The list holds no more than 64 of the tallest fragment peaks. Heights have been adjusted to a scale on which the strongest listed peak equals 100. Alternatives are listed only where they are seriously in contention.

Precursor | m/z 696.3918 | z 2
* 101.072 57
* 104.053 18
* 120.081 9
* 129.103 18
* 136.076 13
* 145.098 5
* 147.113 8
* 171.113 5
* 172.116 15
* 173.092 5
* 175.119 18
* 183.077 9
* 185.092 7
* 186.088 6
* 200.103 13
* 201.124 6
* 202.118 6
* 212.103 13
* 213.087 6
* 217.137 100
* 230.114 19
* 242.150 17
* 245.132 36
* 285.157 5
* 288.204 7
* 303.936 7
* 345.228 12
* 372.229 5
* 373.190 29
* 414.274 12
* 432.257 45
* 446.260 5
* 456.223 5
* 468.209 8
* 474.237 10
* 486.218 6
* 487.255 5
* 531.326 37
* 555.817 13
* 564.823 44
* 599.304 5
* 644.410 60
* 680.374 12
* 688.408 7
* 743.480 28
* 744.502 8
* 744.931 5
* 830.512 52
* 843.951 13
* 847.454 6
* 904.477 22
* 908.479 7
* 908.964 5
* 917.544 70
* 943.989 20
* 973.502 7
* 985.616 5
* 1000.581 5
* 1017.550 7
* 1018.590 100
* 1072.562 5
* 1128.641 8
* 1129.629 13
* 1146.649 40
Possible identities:
  MLQTSSVLVSGLR at M+1: 0.90
  KFVGVVLC[+57.0215]NSLR: 0.05
Another sequence also explains some of the peaks.
Molecular formula: C59H107N17O19S
Explained intensity: 72%
Measured neutral mass: 1390.769 Da (M+1 peak)
Identified fragments (best match):
y1 +R: 175.119
y2 +L: 288.204
y3 +G: 345.228
y4 +S: 432.257
y5 +V: 531.326
y6 +L: 644.410
y7 +V: 743.480
y8 +S: 830.512
y9 +S: 917.544
y10 +T: 1018.590
y11 +Q: 1146.649
b2 +ML: 245.132
b3 +Q: 373.190
b4 +T: 474.237
y10-H2O: 1000.581
y11-H2O: 1128.641
y11-NH3: 1129.629
y11-H2O 2+: 564.823
a2: 217.137
internal GL: 171.113
internal QT-CO: 202.118
internal QT-H2O: 212.103
internal QT: 230.114
internal LQ: 242.150
immonium Q: 101.072
immonium M: 104.053
Likely co-fragmented peptide: ELKESAPFAVIGSNTVVEAK/3 at m/z 697.05, with y1 147.113, y4 446.260, y8 847.454, y9 904.477, b9 973.502, b10 1072.562

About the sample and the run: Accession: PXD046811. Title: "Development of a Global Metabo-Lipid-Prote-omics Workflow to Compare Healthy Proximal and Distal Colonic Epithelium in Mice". Organism(s): Mus musculus. Conditions of this sample: genotype: wild type; health: healthy. Digestion was done with trypsin. Spectra were acquired by HCD fragmentation; the instrument was Q Exactive HF-X.